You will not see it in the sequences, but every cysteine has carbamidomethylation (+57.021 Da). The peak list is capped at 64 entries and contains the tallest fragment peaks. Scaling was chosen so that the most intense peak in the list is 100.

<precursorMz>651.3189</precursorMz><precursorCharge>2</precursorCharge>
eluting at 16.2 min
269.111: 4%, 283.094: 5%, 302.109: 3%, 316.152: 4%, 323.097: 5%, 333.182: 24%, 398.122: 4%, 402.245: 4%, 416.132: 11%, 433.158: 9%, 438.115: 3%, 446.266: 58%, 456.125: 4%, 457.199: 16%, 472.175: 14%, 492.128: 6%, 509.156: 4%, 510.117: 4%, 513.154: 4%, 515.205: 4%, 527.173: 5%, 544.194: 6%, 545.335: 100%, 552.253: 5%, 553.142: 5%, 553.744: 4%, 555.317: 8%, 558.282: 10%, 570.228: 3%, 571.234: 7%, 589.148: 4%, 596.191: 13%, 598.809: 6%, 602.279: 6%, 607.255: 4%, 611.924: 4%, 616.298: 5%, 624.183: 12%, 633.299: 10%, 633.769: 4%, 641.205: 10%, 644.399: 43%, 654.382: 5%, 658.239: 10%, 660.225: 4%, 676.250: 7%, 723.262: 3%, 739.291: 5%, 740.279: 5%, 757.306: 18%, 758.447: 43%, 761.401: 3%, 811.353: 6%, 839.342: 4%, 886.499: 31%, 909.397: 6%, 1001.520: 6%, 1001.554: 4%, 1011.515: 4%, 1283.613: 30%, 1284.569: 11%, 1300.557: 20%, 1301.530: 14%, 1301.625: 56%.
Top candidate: ADNDQNVVLSAR, very strong, 99%
Modifications: none
Calculated monoisotopic mass: 1300.6371 Da
Matched intensity: 64%
Cleavages seen: 8 of 11
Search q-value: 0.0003
Neutral mass: 1300.623 Da
Peaks accounted for:
269.111: 4% n/a, 283.094: 5% n/a, 302.109: 3% n/a, 316.152: 4% y3-NH3, 323.097: 5% n/a, 333.182: 24% y3, 398.122: 4% b4-H2O, 402.245: 4% n/a, 416.132: 11% b4, 433.158: 9% n/a, 438.115: 3% n/a, 446.266: 58% y4, 456.125: 4% n/a, 457.199: 16% DQNV internal, 472.175: 14% NDQN internal, 492.128: 6% n/a, 509.156: 4% n/a, 510.117: 4% n/a, 513.154: 4% n/a, 515.205: 4% n/a, 527.173: 5% b5-NH3, 544.194: 6% b5, 545.335: 100% y5, 552.253: 5% n/a, 553.142: 5% n/a, 553.744: 4% n/a, 555.317: 8% n/a, 558.282: 10% y10²⁺, 570.228: 3% n/a, 571.234: 7% n/a, 589.148: 4% n/a, 596.191: 13% n/a, 598.809: 6% n/a, 602.279: 6% n/a, 607.255: 4% n/a, 611.924: 4% n/a, 616.298: 5% n/a, 624.183: 12% n/a, 633.299: 10% n/a, 633.769: 4% n/a, 641.205: 10% b6-NH3, 644.399: 43% y6, 654.382: 5% n/a, 658.239: 10% b6, 660.225: 4% n/a, 676.250: 7% n/a, 723.262: 3% n/a, 739.291: 5% b7-H2O, 740.279: 5% b7-NH3, 757.306: 18% b7, 758.447: 43% y7, 761.401: 3% n/a, 811.353: 6% n/a, 839.342: 4% b8-NH3, 886.499: 31% y8, 909.397: 6% n/a, 1001.520: 6% y9, 1001.554: 4% n/a, 1011.515: 4% n/a, 1283.613: 30% n/a, 1284.569: 11% n/a, 1300.557: 20% n/a, 1301.530: 14% n/a, 1301.625: 56% prec.

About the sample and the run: Cleavage enzyme: trypsin.